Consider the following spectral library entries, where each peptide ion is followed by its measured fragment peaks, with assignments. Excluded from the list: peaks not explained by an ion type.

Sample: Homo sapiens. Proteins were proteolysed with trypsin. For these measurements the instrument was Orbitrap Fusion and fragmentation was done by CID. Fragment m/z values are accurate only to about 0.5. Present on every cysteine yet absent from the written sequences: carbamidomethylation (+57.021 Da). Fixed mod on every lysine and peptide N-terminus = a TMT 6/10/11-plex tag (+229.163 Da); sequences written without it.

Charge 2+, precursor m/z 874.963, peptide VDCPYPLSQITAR
444.26: 53.8 (b2)
576.29: 10.1 (a3)
604.25: 23.9 (b3)
675.25: 12.4 (y6)
836.44: 22.1 (a5)
846.46: 11.2 (b5-H2O)
864.16: 35.6 (b5)
866.28: 35.0 (precursor-H2O^2)
885.30: 22.0 (y8)
1145.78: 65.3 (y10)
1305.46: 100.0 (y11)
1306.51: 24.7 (y11 13C)
1402.64: 10.6 (b10)
1420.62: 34.6 (y12)
ID confidence: 99%

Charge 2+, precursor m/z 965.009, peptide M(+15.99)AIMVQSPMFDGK
433.29: 90.0 (y2)
561.27: 30.9 (b3)
692.29: 27.4 (b4)
791.27: 38.0 (b5)
923.35: 100.0 (y6)
924.42: 33.7 (y6 13C)
955.81: 65.6 (precursor-H2O^2)
1006.34: 31.4 (b7)
1010.21: 58.5 (y7)
1138.35: 39.7 (y8)
1237.37: 32.0 (y9)
1368.56: 75.9 (y10)
1369.58: 38.1 (y10 13C)
1496.76: 72.2 (b11)
ID confidence: 98%

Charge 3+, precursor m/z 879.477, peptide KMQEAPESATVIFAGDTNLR
488.43: 32.4 (b4^2)
503.29: 20.9 (y4)
523.94: 38.5 (b5^2)
636.89: 32.3 (b7^2)
675.25: 32.0 (y6)
680.30: 32.6 (b8^2)
716.04: 47.8 (b9^2)
746.27: 34.7 (y7)
757.77: 41.6 (b10-H2O^2 or b10-NH3^2)
766.50: 85.6 (b10^2)
795.78: 10.4 (y15^2)
806.94: 100.0 (b11-H2O^2)
815.99: 85.7 (b11^2)
828.28: 10.3 (b3-H2O)
893.49: 76.2 (y8)
946.41: 21.9 (b13^2)
981.52: 22.9 (b14^2)
1006.29: 68.6 (y9)
1007.39: 24.5 (y9 13C)
1010.02: 9.9 (b15^2)
1067.61: 20.1 (b16^2)
1206.42: 19.9 (y11)
1231.62: 8.9 (b19^2)
1590.86: 12.7 (y15)
ID confidence: 99%